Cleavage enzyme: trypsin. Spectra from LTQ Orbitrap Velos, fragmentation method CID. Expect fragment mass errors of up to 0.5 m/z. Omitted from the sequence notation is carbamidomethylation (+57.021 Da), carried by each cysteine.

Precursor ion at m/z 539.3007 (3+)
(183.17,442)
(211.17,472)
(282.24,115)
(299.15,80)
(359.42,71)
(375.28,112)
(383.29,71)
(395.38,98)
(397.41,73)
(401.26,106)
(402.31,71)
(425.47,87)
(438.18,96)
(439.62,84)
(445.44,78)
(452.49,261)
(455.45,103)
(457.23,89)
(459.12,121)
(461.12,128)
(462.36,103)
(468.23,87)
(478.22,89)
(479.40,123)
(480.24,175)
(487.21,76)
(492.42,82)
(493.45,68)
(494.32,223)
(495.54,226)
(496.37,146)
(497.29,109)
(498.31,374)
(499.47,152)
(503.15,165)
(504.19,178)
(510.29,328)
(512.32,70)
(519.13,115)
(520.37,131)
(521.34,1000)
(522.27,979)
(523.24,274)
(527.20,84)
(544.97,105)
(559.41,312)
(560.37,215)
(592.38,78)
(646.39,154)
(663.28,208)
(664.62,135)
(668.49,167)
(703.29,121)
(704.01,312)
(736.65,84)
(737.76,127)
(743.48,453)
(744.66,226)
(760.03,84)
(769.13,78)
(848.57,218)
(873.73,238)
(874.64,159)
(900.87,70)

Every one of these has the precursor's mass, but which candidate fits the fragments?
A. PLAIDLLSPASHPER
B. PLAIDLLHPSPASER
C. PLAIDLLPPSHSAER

B, sequence PLAIDLLHPSPASER. Per candidate, the matched b and y ions number 10 for A, 13 for B and 10 for C.

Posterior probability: 0.99
Interpreted peaks: 559.41 y5, 646.39 y6, 743.48 y7, 760.03 y14^2, 211.17 b2, 282.24 b3, 395.38 b4, 510.29 b5, 520.37 b10-H2O^2, 183.17 a2, 744.66 y7 iso1